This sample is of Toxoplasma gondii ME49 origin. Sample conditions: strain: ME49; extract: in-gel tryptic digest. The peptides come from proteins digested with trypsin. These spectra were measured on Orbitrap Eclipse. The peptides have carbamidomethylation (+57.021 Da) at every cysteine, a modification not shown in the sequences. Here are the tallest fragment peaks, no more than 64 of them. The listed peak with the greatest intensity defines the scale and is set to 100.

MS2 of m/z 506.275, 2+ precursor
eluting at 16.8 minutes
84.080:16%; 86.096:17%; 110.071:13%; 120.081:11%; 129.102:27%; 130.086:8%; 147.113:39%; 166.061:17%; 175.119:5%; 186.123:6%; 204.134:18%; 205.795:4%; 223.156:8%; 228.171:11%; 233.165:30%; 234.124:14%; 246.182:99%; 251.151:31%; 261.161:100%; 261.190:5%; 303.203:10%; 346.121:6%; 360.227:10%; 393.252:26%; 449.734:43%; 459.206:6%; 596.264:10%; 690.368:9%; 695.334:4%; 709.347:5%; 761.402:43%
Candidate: LHANCLVGK (99%)
Modified residues: only the fixed ones
Theoretical neutral mass: 1010.5331 Da
Share of listed intensity explained: 48%
Bonds covered: 7 of 8
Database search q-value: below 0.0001
Protein: fructose-bisphosphatase (TGME49_247510, A0A125YGG4)
Organism: Toxoplasma gondii
Observed mass: 1010.535 Da
Peak labels:
84.080:16% "Imm-K-NH3"; 86.096:17% "Imm-L/I"; 110.071:13% "Imm-H"; 120.081:11% "?"; 129.102:27% "y1-H2O"; 130.086:8% "y1-NH3"; 147.113:39% "y1"; 166.061:17% "?"; 175.119:5% "?"; 186.123:6% "y2-H2O"; 204.134:18% "y2"; 205.795:4% "?"; 223.156:8% "a2"; 228.171:11% "?"; 233.165:30% "?"; 234.124:14% "?"; 246.182:99% "?"; 251.151:31% "b2"; 261.161:100% "?"; 261.190:5% "?"; 303.203:10% "y3"; 346.121:6% "int ANC"; 360.227:10% "?"; 393.252:26% "?"; 449.734:43% "y8²⁺"; 459.206:6% "int ANCL"; 596.264:10% "b5"; 690.368:9% "y6"; 695.334:4% "?"; 709.347:5% "b6"; 761.402:43% "y7"